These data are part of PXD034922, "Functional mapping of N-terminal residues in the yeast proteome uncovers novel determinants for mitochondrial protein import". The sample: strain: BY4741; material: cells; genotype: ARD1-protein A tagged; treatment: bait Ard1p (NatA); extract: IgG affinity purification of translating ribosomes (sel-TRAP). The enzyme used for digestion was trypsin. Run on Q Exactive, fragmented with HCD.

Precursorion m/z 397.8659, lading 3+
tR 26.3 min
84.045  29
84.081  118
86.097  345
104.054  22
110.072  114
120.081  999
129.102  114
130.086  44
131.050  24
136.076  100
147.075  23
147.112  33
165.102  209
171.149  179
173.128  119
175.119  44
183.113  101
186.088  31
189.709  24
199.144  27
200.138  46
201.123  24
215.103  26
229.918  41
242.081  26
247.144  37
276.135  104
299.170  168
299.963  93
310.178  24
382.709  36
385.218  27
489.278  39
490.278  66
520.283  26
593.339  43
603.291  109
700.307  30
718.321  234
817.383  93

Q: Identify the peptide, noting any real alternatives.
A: FQVVDSMHTK
Confidence in the match: confident, 99%
Runners-up: none

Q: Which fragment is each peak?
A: y1 = 147.112, y3 = 385.218, y5 = 603.291, y6 = 718.321, y7 = 817.383, b2 = 276.135, y1-H2O = 129.102, y1-NH3 = 130.086, y6-H2O = 700.307, int(VV-CO) = 171.149, int(VV) = 199.144, int(VD) = 215.103, Imm-Q-NH3 = 84.045, Imm-K-NH3 = 84.081, Imm-M = 104.054, Imm-H = 110.072, Imm-F = 120.081

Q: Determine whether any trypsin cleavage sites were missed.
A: No, none.

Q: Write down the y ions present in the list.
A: y1, y3, y5, y6 and y7.

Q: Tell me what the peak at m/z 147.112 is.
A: m/z 147.112 = y1; the last residue (K), charge 1+.

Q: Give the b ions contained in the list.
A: b2.